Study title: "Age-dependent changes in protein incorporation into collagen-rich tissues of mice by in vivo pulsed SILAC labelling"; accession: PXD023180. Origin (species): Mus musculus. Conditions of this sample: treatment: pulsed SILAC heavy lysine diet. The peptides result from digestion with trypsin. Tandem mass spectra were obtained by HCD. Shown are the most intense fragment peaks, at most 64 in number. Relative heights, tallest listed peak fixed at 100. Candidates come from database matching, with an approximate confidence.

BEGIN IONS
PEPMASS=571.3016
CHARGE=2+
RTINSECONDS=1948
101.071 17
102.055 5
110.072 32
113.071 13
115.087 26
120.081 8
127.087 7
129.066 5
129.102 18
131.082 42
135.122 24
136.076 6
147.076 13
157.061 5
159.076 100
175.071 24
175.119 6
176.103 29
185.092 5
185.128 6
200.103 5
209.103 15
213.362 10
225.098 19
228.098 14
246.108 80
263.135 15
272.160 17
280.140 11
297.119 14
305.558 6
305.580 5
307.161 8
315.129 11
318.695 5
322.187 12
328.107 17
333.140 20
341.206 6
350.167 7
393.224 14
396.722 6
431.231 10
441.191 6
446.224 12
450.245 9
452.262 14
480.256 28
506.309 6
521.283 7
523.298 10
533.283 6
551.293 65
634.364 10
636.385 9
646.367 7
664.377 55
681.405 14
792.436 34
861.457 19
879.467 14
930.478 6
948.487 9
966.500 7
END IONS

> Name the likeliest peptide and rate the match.
SALAHALQSSR[Deamidated] (confidence 0.90)

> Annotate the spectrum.
  101.071 Q immonium
  110.072 H immonium
  131.082 a2+
  147.076 internal-SS-CO
  157.061 internal-SS-H2O
  159.076 b2+
  175.071 internal-SS
  176.103 y1+
  185.128 internal-AL
  209.103 internal-AH
  246.108 y2-NH3+
  263.135 y2+
  272.160 b3+
  280.140 internal-AHA
  322.187 internal-LAH
  333.140 y3-NH3+
  350.167 y3+
  393.224 internal-ALAH
  396.722 b8++
  431.231 b9-H2O++
  450.245 internal-HALQ
  452.262 a5+
  480.256 b5+
  523.298 a6+
  533.283 b6-H2O+
  551.293 b6+
  636.385 a7+
  646.367 b7-H2O+
  664.377 b7+
  792.436 b8+
  861.457 b9-H2O+
  879.467 b9+
  948.487 b10-H2O+
  966.500 b10+